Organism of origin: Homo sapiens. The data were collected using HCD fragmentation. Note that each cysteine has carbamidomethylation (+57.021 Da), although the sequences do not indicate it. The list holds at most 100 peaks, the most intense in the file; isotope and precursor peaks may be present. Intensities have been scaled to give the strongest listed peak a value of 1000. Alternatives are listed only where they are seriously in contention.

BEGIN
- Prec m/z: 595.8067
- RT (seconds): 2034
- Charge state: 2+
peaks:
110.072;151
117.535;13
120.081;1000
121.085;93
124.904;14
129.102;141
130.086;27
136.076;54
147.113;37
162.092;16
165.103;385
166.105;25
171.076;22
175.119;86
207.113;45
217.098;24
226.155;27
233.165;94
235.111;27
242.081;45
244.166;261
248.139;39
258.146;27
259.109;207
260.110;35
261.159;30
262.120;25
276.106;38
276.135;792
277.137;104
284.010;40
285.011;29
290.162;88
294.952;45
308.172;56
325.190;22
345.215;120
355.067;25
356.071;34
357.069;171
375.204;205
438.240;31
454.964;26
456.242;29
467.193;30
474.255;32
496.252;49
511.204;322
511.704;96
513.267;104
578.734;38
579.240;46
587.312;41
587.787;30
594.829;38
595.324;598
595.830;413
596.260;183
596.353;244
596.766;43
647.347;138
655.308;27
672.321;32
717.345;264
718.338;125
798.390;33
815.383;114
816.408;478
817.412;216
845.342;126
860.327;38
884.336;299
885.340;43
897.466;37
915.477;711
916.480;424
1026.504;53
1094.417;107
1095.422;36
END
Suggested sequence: FQVVNEETPK [high, 99%]
Molecular formula: C53H83N13O18 | Monoisotopic mass: 1189.5979 Da | Source protein: Rab GTPase-activating protein 1 (RABGAP1, Q9Y3P9) | Residues: 392-401 | Protein's organism: Homo sapiens | Precursor neutral mass: 1189.599 Da | Residues the ladder does not order: F1-Q2, V4-E6
Assigned peaks: {"120.08": "imm. F", "121.09": "imm. F iso1", "129.10": "y1-H2O", "130.09": "y1-NH3", "147.11": "y1", "226.16": "y2-H2O", "244.17": "y2", "248.14": "a2", "259.11": "b2-NH3", "260.11": "b2-NH3 iso1", "276.14": "b2", "277.14": "b2 iso1", "345.22": "y3", "375.20": "b3", "456.24": "y4-H2O", "474.26": "y4", "513.27": "y9-H2O++", "717.35": "b6", "798.39": "y7-H2O", "816.41": "y7", "817.41": "y7 iso1", "897.47": "y8-H2O", "915.48": "y8", "916.48": "y8 iso1", "1026.50": "b9-H2O"}